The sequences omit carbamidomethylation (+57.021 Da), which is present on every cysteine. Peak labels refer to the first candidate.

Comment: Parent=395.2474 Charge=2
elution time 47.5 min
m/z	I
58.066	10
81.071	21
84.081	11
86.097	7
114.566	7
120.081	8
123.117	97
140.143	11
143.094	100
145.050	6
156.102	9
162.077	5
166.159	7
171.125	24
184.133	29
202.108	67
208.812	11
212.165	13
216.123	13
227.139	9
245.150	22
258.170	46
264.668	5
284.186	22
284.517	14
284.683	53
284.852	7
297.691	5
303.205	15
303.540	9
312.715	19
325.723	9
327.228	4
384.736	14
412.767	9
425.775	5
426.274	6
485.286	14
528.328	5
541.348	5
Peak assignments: 84.081 imm K-NH3, 86.097 imm L/I, 120.081 imm F
Hits:
1. FSPLVVK, 60%
2. something else, 40%

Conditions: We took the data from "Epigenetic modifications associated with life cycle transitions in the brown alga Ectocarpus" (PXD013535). The sample analysed here came from Ectocarpus siliculosus. Sample conditions: strain: Ec32; material: histones from isolated nuclei; extract: acid-extracted histones, SDS-PAGE gel band, protease digest. Protease for the digest: trypsin. MS instrument: Q Exactive HF-X | fragmentation: HCD.